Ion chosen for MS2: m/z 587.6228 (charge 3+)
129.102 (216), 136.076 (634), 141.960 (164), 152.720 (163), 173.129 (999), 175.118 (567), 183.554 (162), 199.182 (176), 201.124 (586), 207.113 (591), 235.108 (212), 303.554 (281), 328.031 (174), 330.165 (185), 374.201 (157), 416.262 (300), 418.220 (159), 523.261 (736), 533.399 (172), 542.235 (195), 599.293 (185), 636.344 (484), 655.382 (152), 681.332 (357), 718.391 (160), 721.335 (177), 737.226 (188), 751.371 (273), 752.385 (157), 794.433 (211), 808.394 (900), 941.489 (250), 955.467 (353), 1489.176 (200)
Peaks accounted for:
* 173.129 = a2
* 175.118 = y1
* 201.124 = b2
* 330.165 = internal SIE
* 418.220 = y3-H2O
* 523.261 = y4
* 636.344 = y5
* 751.371 = y6
* 808.394 = y7
* 955.467 = y8
Putative IDs:
  TVSIEEFFGDLSNFR (confidence 0.99)
Bond coverage: 7 of 14
From protein: Protein diaphanous homolog 2 (DIAPH2, A0A3Q1MNK0)
Order not shown by the fragments: T1-V2, S3-F7, S12-F14

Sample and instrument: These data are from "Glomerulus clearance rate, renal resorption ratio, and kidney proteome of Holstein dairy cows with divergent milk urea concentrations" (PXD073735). The sample was taken from Bos taurus. Sample conditions: strain: German Holstein; material: kidney cortex and medulla; medium: total mixed ration, 15% crude protein. The peptides come from proteins digested with trypsin. MS instrument: Q Exactive HF.